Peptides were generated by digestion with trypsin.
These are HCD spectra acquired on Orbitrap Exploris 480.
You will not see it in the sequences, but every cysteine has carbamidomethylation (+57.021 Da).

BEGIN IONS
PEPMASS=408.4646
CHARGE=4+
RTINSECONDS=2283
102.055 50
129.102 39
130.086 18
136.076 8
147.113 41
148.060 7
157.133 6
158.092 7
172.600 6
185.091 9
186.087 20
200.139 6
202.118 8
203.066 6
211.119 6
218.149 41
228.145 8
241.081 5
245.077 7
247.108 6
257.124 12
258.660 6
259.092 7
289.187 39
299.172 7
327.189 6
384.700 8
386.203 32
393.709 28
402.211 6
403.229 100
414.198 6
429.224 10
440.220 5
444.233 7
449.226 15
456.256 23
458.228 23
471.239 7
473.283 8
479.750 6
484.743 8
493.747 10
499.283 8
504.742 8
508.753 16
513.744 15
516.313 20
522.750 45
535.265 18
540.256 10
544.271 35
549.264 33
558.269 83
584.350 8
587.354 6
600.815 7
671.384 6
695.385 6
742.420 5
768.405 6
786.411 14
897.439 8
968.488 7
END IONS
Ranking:
* ARLDKSDEEAINAAK (0.99)
PTMs: none | Molecular formula: C67H115N21O26 | Theoretical neutral mass: 1629.8322 Da | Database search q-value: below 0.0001 | Measured neutral mass: 1629.829 Da | Stretches of unproven order: A1-R2, L3-D4
What each peak is:
- 102.055: imm(E)
- 129.102: y1-H2O
- 130.086: y1-NH3
- 147.113: y1
- 158.092: internal NA-CO
- 186.087: internal NA
- 200.139: y2-H2O
- 202.118: y4++
- 203.066: internal SD
- 211.119: b2-NH3
- 218.149: y2
- 228.145: b2
- 241.081: internal EE-H2O
- 245.077: internal DE
- 257.124: internal NAA
- 258.660: y5++
- 259.092: internal EE
- 289.187: y3
- 299.172: internal AIN
- 327.189: b6-H2O++
- 384.700: b7-H2O++
- 386.203: y4-NH3
- 393.709: b7++
- 403.229: y4
- 449.226: b8-H2O++
- 456.256: b4
- 458.228: b8++
- 499.283: y5-NH3
- 513.744: b9-H2O++
- 516.313: y5
- 522.750: b9++
- 549.264: b10-H2O++
- 558.269: b10++
- 584.350: b5
- 587.354: y6
- 671.384: b6
- 768.405: b7-H2O
- 786.411: b7
- 897.439: b8-H2O